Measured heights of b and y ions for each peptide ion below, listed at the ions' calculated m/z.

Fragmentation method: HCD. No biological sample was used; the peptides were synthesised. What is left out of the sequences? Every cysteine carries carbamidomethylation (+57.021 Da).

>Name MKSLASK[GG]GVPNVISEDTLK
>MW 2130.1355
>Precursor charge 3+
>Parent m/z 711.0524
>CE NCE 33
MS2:
(147.1128 190) y1
(260.1427 150) b2
(260.1969 100) y2
(347.1747 120) b3
(361.2445 90) y3
(476.2715 130) y4
(531.2960 80) b5
(557.3079 130) b10 2+
(558.3008 210) y10 2+
(605.3141 150) y5
(618.3279 60) b6
(663.8635 40) b12 2+
(692.3461 680) y6
(757.4147 100) y13 2+
(805.4302 650) y7
(860.4658 90) b7
(904.4986 350) y8
(917.4873 110) b8
(1016.5557 310) b9
(1018.5415 270) y9
(1115.5942 1000) y10
(1271.6842 80) y12

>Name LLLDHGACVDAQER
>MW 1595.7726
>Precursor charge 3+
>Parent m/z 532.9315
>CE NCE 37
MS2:
(175.1190 230) y1
(227.1754 190) b2
(304.1616 70) y2
(432.2201 130) y3
(503.2572 800) y4
(571.7540 570) y10 2+
(592.3453 30) b5
(618.2842 660) y5
(629.2675 130) y11 2+
(649.3668 30) b6
(685.8095 180) y12 2+
(717.3526 230) y6
(720.4039 70) b7
(742.3516 130) y13 2+
(877.3832 320) y7
(880.4346 90) b8
(948.4203 300) y8
(1005.4418 1000) y9
(1094.5299 10) b10
(1142.5007 70) y10
(1257.5277 30) y11

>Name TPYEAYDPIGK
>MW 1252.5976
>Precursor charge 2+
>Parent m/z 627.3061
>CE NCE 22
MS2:
(147.1128 90) y1
(199.1077 290) b2
(204.1343 280) y2
(362.1711 160) b3
(414.2711 1000) y4
(491.2137 270) b4
(528.2559 490) y9 2+
(529.2980 120) y5
(562.2507 240) b5
(576.7822 920) y10 2+
(692.3614 330) y6
(763.3985 630) y7
(840.3410 760) b7
(892.4411 360) y8
(937.3938 20) b8
(1050.4779 140) b9
(1055.5044 450) y9
(1107.4993 40) b10
(1152.5571 20) y10

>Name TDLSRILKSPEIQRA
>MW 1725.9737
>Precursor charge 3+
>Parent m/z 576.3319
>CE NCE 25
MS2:
(217.0819 157) b2
(246.1561 29) y2
(343.6952 43) b6 2+
(357.2007 1000) y6 2+
(374.2146 57) y3
(400.7167 471) y7 2+
(464.2847 114) b8 2+
(464.7642 86) y8 2+
(487.2987 157) y4
(507.8008 657) b9 2+
(521.3062 29) y9 2+
(556.3271 86) b10 2+
(573.2991 43) b5
(616.3413 143) y5
(620.8484 71) b11 2+
(686.3832 71) b6
(699.4148 129) y12 2+
(713.3940 714) y6
(755.9568 229) y13 2+
(799.4672 243) b7
(800.4261 343) y7
(813.4703 57) y14 2+
(927.5622 314) b8
(1014.5942 171) b9

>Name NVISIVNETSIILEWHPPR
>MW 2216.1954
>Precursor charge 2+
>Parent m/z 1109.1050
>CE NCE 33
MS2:
(175.1190 160) y1
(214.1186 700) b2
(327.2027 380) b3
(369.2245 1000) y3
(414.2347 320) b4
(506.2834 260) y4
(527.3188 40) b5
(626.3872 90) b6
(692.3627 280) y5
(821.4053 150) y6
(845.9492 50) y14 2+
(869.4727 50) b8
(934.4894 260) y7
(946.0073 50) y16 2+
(970.5204 40) b9
(1002.5493 80) y17 2+
(1047.5735 350) y8
(1160.6575 130) y9
(1247.6896 250) y10
(1348.7372 310) y11
(1477.7798 140) y12
(1591.8228 310) y13
(1690.8911 280) y14

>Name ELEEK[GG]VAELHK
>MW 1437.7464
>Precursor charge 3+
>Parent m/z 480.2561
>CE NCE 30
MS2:
(147.1128 140) y1
(199.1315 10) y3 2+
(243.1339 70) b2
(263.6528 10) y4 2+
(284.1717 250) y2
(299.1714 150) y5 2+
(348.7056 60) y6 2+
(372.1821 110) b5 2+
(397.2558 220) y3
(469.7745 180) y7 2+
(501.2191 110) b4
(526.2984 340) y4
(534.2958 80) y8 2+
(597.3355 1000) y5
(598.8171 190) y9 2+
(646.8277 10) b10 2+
(655.3591 60) y10 2+
(696.4039 310) y6
(743.3570 20) b5
(938.5418 30) y7

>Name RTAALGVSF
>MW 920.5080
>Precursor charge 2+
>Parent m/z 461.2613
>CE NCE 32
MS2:
(166.0863 1000) y1
(253.1183 840) y2
(257.1608 20) b5 2+
(285.6715 30) b6 2+
(329.1932 10) b3
(378.7218 40) b8 2+
(400.2303 140) b4
(513.3143 180) b5
(570.3358 960) b6
(669.4042 790) b7
(756.4363 300) b8
(765.4141 150) y8